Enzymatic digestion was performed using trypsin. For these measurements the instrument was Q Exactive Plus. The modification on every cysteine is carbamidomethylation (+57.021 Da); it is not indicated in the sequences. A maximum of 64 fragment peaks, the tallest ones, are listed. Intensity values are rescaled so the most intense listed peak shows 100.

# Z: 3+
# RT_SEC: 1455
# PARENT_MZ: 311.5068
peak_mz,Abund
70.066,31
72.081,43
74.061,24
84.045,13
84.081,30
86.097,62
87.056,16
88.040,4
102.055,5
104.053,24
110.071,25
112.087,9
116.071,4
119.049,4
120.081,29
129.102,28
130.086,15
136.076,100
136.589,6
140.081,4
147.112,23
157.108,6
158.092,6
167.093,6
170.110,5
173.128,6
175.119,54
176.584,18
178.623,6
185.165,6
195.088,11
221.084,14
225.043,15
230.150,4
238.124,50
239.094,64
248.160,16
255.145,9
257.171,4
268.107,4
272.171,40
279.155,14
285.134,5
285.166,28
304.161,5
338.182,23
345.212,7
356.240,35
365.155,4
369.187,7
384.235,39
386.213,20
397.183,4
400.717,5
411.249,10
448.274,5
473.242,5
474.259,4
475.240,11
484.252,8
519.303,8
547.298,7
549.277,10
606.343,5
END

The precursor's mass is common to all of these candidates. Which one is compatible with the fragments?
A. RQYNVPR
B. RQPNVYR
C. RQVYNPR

Chosen: C (RQVYNPR).

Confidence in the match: 0.99
Annotated peaks:
70.066  immonium P
72.081  immonium V
84.045  immonium Q-NH3
87.056  immonium N
112.087  immonium R-NH3
136.076  immonium Y
136.589  y2 2+
157.108  y1-H2O
158.092  y1-NH3
175.119  y1
255.145  y2-NH3
257.171  a2
272.171  y2
285.166  b2
356.240  a3
369.187  y3-NH3
384.235  b3
386.213  y3
519.303  a4
547.298  b4
549.277  y4